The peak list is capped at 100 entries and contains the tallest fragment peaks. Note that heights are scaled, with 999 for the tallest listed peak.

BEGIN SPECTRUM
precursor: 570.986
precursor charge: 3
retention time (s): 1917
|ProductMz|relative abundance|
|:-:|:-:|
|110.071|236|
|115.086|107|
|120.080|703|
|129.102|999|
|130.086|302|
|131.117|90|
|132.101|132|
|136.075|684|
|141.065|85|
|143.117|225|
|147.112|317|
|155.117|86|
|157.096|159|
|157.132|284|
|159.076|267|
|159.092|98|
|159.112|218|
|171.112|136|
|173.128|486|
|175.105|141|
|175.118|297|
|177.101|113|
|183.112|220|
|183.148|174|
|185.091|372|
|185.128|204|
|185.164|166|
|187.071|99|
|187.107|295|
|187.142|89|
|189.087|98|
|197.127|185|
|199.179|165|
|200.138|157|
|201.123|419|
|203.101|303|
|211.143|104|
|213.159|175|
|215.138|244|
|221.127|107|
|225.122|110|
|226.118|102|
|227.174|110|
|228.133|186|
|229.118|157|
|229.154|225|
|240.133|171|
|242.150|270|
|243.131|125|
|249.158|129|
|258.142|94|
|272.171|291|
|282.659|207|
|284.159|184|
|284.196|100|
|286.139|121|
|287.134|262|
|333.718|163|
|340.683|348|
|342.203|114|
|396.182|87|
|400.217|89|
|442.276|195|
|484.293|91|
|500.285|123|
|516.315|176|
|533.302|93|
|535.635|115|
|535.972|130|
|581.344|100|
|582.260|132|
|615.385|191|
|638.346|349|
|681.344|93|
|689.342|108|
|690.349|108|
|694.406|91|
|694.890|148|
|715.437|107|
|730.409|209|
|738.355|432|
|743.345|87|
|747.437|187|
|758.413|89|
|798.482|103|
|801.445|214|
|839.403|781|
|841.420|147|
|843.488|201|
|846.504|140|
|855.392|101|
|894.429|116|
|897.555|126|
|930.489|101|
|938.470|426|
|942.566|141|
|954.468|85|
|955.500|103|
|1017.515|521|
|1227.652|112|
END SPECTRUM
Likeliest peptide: IQKNPISEADVEIVR
Match confidence: 0.90
Chemical formula: C74H127N21O25
Calculated monoisotopic mass: 1709.9312 Da
Explained intensity: 13%
Order taken from the database: I1-Q2, K3-N4, E12-V14
Peaks accounted for:
| m/z | ion |
|---|---|
| 1017.515 | y9 |
| 175.118 | y1 |
| 242.150 | b2 |
| 801.445 | y7 |
| 730.409 | y6 |
| 282.659 | b5-NH3++ |
| 615.385 | y5 |
| 516.315 | y4 |
| 1227.652 | y11 |
| 225.122 | b2-NH3 |
| 930.489 | y8 |
| 581.344 | b5 |
| 484.293 | b4 |

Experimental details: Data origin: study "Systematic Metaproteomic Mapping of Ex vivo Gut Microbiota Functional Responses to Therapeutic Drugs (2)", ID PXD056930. Proteins were subjected to digestion with trypsin. Spectra were recorded on Orbitrap Exploris 480 using HCD fragmentation.